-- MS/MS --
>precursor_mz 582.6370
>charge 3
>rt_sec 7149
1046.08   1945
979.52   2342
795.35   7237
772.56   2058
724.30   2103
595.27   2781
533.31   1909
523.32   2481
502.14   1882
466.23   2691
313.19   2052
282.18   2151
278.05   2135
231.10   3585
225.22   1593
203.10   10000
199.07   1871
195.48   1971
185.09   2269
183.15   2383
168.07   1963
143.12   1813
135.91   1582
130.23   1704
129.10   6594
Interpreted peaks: y4 (466.23), y5 (595.27), y7 (795.35), b3 (313.19), b5 (523.32), y1-H2O (129.10), int. IAP (282.18)
Sequences that fit:
1. QIAPIVSELAEEFDGK (prob. 90%)
Modifications: none | Elemental formula: C78H124N18O27 | Precursor error: +0.5 ppm | Order taken from the database: Q1-A3, P4-I5, V6-L9, A10-E11, F13-K16

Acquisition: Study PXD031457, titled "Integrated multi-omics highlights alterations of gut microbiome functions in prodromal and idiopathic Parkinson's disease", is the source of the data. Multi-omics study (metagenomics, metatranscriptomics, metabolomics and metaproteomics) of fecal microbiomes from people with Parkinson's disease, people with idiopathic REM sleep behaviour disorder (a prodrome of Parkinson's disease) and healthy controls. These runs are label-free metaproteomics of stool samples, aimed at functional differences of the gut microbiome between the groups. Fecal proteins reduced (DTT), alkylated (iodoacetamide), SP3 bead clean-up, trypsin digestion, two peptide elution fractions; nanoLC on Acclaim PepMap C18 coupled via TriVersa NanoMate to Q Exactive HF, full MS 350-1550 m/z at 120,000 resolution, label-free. The sample: organism: human gut metagenome; material: feces. Digestion protease: trypsin. Instrument: Q Exactive HF.